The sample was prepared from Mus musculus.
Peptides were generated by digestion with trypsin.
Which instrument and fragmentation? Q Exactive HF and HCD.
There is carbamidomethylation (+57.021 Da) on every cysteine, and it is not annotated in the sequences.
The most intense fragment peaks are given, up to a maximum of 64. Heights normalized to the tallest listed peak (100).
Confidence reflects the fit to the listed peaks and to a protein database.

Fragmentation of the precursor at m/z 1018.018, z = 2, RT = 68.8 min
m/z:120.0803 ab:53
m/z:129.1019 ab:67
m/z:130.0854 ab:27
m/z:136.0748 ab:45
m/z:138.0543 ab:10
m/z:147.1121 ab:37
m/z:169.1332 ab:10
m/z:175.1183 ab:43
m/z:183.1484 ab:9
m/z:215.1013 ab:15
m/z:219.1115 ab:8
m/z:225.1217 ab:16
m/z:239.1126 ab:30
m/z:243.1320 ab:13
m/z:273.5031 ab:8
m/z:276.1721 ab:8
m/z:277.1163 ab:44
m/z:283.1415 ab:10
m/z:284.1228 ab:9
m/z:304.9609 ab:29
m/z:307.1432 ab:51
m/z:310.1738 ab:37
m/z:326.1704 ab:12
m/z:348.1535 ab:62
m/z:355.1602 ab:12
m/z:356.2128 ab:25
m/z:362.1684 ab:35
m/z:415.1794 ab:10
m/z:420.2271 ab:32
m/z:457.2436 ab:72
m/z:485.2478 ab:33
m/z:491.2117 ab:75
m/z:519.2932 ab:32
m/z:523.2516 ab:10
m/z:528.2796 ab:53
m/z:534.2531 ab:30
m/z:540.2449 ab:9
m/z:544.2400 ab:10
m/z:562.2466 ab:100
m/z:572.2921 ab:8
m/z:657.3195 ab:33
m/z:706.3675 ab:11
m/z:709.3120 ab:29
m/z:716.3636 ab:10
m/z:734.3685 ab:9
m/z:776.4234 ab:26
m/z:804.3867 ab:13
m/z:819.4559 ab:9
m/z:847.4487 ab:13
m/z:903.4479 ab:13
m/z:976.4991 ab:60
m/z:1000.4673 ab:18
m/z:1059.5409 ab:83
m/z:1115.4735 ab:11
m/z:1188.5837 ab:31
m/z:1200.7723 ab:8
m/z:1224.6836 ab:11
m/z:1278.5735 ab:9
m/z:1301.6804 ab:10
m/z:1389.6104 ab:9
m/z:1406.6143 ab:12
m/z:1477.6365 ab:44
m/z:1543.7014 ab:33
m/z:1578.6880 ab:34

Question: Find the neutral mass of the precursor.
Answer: Evaluating 2 × (m/z − 1.00728) gives 2034.021 Da.

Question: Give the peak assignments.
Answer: 147.1121 is y1 +K | 307.1432 is y2 +C | 420.2271 is y3 +L | 519.2932 is y4 +V | 776.4234 is y7 +ASV | 1059.5409 is y10 +PAD | 1188.5837 is y11 +E | 1301.6804 is y12 +L | 276.1721 is b2 +KF | 534.2531 is b4 +EE | 734.3685 is b6 +SL | 847.4487 is b7 +L | 976.4991 is b8 +E | 129.1019 is y1-H2O | 130.0854 is y1-NH3 | 716.3636 is b6-H2O | 528.2796 is b9-H2O^2 | 657.3195 is b12-NH3^2 | 819.4559 is a7 | 284.1228 is internal PAD | 355.1602 is internal PADA | 120.0803 is imm(F)

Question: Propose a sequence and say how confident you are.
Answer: KFEESLLEPADASVVLCK (almost certain)

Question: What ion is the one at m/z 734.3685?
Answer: You are looking at b6 at m/z 734.3685, which corresponds to the first 6 residues (KFEESL), charge 1+.

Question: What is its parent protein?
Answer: Fidgetin-like protein 1 (Fignl1, Q8BPY9), residues 131 to 148.

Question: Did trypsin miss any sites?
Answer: 1 in total, after K1.